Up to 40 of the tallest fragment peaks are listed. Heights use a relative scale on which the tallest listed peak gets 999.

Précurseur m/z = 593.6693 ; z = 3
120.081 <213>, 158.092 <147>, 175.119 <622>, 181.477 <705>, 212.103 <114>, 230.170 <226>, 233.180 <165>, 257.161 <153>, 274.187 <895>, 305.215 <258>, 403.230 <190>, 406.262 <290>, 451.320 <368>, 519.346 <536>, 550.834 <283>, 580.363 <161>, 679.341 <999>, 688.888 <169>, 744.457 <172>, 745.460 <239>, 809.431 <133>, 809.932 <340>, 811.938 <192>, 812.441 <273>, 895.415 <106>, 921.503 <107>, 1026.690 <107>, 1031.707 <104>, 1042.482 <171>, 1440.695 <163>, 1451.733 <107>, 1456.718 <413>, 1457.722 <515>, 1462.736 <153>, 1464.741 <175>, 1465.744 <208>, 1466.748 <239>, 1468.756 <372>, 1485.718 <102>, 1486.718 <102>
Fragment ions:
| m/z | ion |
|---|---|
| 175.119 | y(1) |
| 274.187 | y(2) |
| 403.230 | y(3) |
| 679.341 | y(5) |
| 895.415 | y(7) |
| 1042.482 | y(8) |
| 550.834 | b(4)++ |
| 688.888 | b(6)++ |
| 158.092 | y(1)-NH3 |
| 257.161 | y(2)-NH3 |
| 120.081 | immonium F |
| 305.215 | intact tag |
Candidate: (+304.21)-K(+304.21)FTDFEEVR (0.99)
PTMs: a TMTpro tag on the N-terminus and a TMTpro tag on K1
Calculated mass: 1777.9860 Da
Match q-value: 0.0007

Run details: Organisms in this study: Homo sapiens and Mus musculus. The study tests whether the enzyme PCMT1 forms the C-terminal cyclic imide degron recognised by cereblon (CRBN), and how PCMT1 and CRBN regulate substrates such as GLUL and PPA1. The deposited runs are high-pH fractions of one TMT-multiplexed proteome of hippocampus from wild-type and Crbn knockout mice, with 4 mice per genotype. Experimental condition: run type: fraction series; material: hippocampus; tmt channels: wild type and Crbn knockout mice (4 each); fraction: 7. Enzymatic digestion was performed using trypsin. Fragmentation was carried out by HCD, with Orbitrap Eclipse as the instrument.